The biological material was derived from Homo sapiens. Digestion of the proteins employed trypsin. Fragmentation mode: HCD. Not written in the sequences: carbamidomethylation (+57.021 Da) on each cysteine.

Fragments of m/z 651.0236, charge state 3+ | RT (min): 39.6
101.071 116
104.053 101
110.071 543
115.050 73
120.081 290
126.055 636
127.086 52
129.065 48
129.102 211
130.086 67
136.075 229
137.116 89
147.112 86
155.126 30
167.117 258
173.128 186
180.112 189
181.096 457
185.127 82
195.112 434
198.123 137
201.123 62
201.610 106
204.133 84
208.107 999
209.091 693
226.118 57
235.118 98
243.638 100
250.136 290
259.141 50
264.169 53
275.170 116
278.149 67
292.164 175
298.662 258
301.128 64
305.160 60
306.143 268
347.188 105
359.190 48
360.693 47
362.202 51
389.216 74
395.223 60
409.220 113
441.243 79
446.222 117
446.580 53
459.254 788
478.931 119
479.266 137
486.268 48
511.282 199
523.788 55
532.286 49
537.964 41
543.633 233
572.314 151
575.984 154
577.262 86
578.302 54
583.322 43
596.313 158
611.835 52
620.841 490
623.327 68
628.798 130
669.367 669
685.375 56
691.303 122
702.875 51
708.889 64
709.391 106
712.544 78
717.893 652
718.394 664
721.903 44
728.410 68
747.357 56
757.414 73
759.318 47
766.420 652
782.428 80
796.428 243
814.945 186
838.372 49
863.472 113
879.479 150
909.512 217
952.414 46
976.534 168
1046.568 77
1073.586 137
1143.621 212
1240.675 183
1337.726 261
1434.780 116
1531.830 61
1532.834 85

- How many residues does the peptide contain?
  19 residues in total.

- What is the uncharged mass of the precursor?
  From (m/z − 1.00728) × 3 we get 1950.049 Da.

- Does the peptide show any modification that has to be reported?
  None to report.

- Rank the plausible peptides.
  QPPPPPPPPHLSLHPSAGK (confidence 0.99)

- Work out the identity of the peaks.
  147.112	y(1)
204.133	y(2)
275.170	y(3)
362.202	y(4)
459.254	y(5)
596.313	y(6)
298.662	y(6)++
709.391	y(7)
796.428	y(8)
909.512	y(9)
1046.568	y(10)
523.788	y(10)++
1143.621	y(11)
572.314	y(11)++
1240.675	y(12)
620.841	y(12)++
1337.726	y(13)
669.367	y(13)++
1434.780	y(14)
717.893	y(14)++
1531.830	y(15)
766.420	y(15)++
814.945	y(16)++
543.633	y(16)+++
863.472	y(17)++
575.984	y(17)+++
226.118	b(2)
129.102	y(1)-H2O
130.086	y(1)-NH3
441.243	y(5)-H2O
578.302	y(6)-H2O
611.835	y(12)-H2O++
708.889	y(14)-H2O++
757.414	y(15)-H2O++
208.107	b(2)-H2O
209.091	b(2)-NH3
305.160	b(3)-H2O
306.143	b(3)-NH3
101.071	a(1)
198.123	a(2)
129.065	AG internal
167.117	PP-CO internal
173.128	LS-CO internal
195.112	PP internal
201.123	LS internal
235.118	PH internal
292.164	PPP internal
389.216	PPPP internal
486.268	PPPPP internal
532.286	PPHLS internal
583.322	PPPPPP internal
623.327	PPPPPH internal
685.375	PHLSLH internal
110.071	immonium H
718.394	y(14)++ iso1
1532.834	y(15) iso1